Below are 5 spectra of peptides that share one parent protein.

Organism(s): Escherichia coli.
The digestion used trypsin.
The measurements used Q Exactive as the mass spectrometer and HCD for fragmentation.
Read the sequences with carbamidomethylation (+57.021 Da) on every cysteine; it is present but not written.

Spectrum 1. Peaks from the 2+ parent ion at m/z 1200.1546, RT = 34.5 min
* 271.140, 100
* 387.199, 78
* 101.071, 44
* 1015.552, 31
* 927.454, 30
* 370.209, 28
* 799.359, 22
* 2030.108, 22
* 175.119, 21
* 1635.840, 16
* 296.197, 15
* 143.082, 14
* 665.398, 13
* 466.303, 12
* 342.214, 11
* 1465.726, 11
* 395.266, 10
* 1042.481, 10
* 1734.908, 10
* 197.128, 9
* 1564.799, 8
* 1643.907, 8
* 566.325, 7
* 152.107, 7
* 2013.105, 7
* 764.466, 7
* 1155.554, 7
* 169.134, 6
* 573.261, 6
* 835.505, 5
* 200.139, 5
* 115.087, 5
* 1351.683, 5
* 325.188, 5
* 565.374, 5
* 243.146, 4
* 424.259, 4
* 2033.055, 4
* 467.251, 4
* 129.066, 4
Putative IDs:
  AAQVPVVVAVNK(+68.03)IDKPEADPDR, probability 0.99
Fragment assignments: y1+ at 175.119, y3+ at 387.199, y5+ at 573.261, y7+ at 799.359, y8+ at 927.454, y9+ at 1042.481, y11+ at 1351.683, y12+ at 1465.726, y13+ at 1564.799, y14+ at 1635.840, y15+ at 1734.908, y18+ at 2030.108, y18++ at 1015.552, b2+ at 143.082, b3+ at 271.140, b4+ at 370.209, b6+ at 566.325, b7+ at 665.398, b8+ at 764.466, b9+ at 835.505, b19+ at 2013.105, a2+ at 115.087, a3+ at 243.146, a4+ at 342.214, VP-CO internal at 169.134, VP internal at 197.128, VPV internal at 296.197, QVP internal at 325.188, VPVV internal at 395.266, NK(+68.03)I internal at 424.259, PVVVA internal at 466.303, PVVVAV internal at 565.374, imm. Q at 101.071

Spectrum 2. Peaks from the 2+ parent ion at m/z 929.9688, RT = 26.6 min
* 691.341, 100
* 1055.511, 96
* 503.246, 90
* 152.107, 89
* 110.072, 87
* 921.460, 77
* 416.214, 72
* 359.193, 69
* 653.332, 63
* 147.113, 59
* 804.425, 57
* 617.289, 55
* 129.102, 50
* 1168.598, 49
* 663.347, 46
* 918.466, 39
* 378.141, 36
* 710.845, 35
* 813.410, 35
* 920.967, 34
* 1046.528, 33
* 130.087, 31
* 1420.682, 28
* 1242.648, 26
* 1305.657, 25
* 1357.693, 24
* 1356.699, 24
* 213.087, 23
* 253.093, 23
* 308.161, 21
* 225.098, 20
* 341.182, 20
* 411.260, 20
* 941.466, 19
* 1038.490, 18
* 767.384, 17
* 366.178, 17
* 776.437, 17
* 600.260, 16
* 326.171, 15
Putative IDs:
  (-17.03)-QTLIDHLNQK(+68.03)NSGPDK, probability 0.99
Fragment assignments: y1+ at 147.113, y3+ at 359.193, y4+ at 416.214, y5+ at 503.246, y6+ at 617.289, y7+ at 813.410, y8+ at 941.466, y9+ at 1055.511, y10+ at 1168.598, y11+ at 1305.657, y11++ at 653.332, y12+ at 1420.682, y12++ at 710.845, y13++ at 767.384, b2+ at 213.087, b3+ at 326.171, b6+ at 691.341, b7+ at 804.425, b8+ at 918.466, b9+ at 1046.528, b10+ at 1242.648, b11+ at 1356.699, y1-H2O+ at 129.102, y1-NH3+ at 130.087, y3-H2O+ at 341.182, y6-NH3+ at 600.260, y9-NH3+ at 1038.490, b3-H2O+ at 308.161, a6+ at 663.347, parent-H2O++ at 920.967, parent-NH3++ at 921.460, DH-CO internal at 225.098, DH internal at 253.093, IDH internal at 366.178, imm. H at 110.072, b11+ 13C at 1357.693

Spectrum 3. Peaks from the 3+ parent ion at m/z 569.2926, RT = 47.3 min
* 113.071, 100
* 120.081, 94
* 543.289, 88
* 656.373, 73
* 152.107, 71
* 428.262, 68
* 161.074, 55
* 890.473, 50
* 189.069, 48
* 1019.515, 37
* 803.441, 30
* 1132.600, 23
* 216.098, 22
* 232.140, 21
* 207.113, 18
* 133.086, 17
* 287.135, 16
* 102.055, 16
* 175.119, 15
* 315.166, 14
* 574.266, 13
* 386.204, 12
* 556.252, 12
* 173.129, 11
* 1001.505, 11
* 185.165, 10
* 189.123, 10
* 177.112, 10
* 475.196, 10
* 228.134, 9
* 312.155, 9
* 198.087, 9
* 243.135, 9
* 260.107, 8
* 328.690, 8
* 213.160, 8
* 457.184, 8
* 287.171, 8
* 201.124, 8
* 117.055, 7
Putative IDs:
  GMASGAVIESFLDK(+68.03)GR, probability 0.99
Fragment assignments: y1+ at 175.119, y2+ at 232.140, y3+ at 428.262, y4+ at 543.289, y5+ at 656.373, y5++ at 328.690, y6+ at 803.441, y7+ at 890.473, y8+ at 1019.515, y9+ at 1132.600, b2+ at 189.069, b3+ at 260.107, b6+ at 475.196, b7+ at 574.266, y8-H2O+ at 1001.505, b6-H2O+ at 457.184, b7-H2O+ at 556.252, a2+ at 161.074, VI-CO internal at 185.165, ASG-H2O internal at 198.087, VI internal at 213.160, ASG internal at 216.098, GAV internal at 228.134, IE internal at 243.135, ASGA internal at 287.135, DK(+68.03) internal at 312.155, SGAV internal at 315.166, imm. E at 102.055, imm. F at 120.081

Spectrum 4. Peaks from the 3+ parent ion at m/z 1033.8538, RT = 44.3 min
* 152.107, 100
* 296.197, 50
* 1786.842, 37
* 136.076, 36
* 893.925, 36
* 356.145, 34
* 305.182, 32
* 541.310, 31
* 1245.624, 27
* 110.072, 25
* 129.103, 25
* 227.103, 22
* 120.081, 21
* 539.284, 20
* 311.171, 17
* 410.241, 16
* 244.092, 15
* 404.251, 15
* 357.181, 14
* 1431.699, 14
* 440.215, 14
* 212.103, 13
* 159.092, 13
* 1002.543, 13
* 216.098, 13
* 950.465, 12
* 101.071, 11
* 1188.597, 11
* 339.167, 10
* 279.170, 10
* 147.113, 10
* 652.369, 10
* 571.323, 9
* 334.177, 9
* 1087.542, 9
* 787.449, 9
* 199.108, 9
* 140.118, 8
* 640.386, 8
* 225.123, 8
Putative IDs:
  VK(+68.03)NELSQYGILPEEWGGESQFVHVSAK, probability 0.99
Fragment assignments: y1+ at 147.113, y3+ at 305.182, y4+ at 404.251, y5+ at 541.310, y7+ at 787.449, y9+ at 1002.543, y11+ at 1188.597, y12+ at 1245.624, y13+ at 1431.699, y16+ at 1786.842, y16++ at 893.925, y17++ at 950.465, b2+ at 296.197, b3+ at 410.241, b4+ at 539.284, b5+ at 652.369, b9+ at 1087.542, y1-H2O+ at 129.103, b2-NH3+ at 279.170, PE-CO internal at 199.108, SQ internal at 216.098, PE internal at 227.103, NE internal at 244.092, K(+68.03)N internal at 311.171, YGI internal at 334.177, PEE internal at 356.145, K(+68.03)NE internal at 440.215, imm. Q at 101.071, imm. H at 110.072, imm. F at 120.081, imm. Y at 136.076, imm. W at 159.092

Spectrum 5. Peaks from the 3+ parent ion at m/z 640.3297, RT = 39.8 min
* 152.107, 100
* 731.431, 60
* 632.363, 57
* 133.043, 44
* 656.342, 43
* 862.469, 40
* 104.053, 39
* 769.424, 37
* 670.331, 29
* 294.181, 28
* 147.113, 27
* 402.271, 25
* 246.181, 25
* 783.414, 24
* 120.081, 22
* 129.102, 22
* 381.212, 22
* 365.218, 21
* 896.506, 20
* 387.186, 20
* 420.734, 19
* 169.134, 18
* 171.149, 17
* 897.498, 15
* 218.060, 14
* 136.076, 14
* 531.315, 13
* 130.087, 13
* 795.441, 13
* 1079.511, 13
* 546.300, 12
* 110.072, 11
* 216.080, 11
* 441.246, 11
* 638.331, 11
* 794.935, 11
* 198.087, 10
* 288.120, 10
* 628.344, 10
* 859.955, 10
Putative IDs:
  SPK(+68.03)FGAIAGCMVTEGVVK, probability 0.99
Fragment assignments: y1+ at 147.113, y2+ at 246.181, y4+ at 402.271, y5+ at 531.315, y6+ at 632.363, y7+ at 731.431, y8+ at 862.469, b3+ at 381.212, b6+ at 656.342, b7+ at 769.424, b8++ at 420.734, y1-H2O+ at 129.102, y1-NH3+ at 130.087, b6-H2O+ at 638.331, a6+ at 628.344, GC internal at 218.060, TEG internal at 288.120, PK(+68.03) internal at 294.181, VTEG internal at 387.186, PK(+68.03)F internal at 441.246, imm. M at 104.053, imm. F at 120.081, imm. C(cam) at 133.043

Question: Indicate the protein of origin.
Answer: Translation initiation factor IF-2 (infB, P0A706).

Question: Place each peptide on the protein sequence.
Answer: QTLIDHLNQKNSGPDK (43-58), AAQVPVVVAVNKIDKPEADPDR (488-509), VKNELSQYGILPEEWGGESQFVHVSAK (510-536), GMASGAVIESFLDKGR (563-578), SPKFGAIAGCMVTEGVVK (806-823).

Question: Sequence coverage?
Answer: The sequence coverage is 99 of 890 residues, equal to 11%.